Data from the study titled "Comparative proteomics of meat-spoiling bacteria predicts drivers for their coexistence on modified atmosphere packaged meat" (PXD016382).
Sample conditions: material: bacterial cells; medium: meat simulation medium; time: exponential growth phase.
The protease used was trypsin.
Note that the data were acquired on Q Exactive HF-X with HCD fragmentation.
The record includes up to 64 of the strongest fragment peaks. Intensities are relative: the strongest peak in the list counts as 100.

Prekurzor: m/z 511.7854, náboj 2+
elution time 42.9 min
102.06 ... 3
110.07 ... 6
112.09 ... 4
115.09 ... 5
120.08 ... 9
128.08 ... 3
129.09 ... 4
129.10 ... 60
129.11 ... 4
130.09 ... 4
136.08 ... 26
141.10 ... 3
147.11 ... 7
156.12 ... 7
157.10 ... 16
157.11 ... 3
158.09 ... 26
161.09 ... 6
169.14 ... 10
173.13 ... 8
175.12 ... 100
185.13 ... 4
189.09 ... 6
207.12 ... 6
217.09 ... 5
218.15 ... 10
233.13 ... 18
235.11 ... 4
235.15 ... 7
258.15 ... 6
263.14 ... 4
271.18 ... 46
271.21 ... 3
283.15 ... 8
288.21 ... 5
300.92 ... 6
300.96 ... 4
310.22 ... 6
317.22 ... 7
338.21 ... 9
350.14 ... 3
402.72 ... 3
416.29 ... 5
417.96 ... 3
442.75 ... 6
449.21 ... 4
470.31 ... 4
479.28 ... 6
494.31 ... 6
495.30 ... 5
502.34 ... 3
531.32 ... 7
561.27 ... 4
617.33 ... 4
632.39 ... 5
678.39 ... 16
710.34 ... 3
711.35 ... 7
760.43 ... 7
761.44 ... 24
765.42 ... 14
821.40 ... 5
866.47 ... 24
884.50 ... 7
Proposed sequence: GVTSFDVVAK
P(correct): 0.99
Chemical formula: C46H75N11O15; Calculated monoisotopic mass: 1021.5444 Da; Intensity explained: 29%; Bonds covered: 8 of 9; Neutral mass: 1021.556 Da; Residues the ladder does not order: G1-V2
Peak assignments:
mz,ion
147.11,y1
218.15,y2
317.22,y3
416.29,y4
531.32,y5
678.39,y6
765.42,y7
866.47,y8
157.10,b2
258.15,b3
130.09,y1-NH3
129.10,a2
350.14,SFD internal
449.21,SFDV internal
120.08,F immonium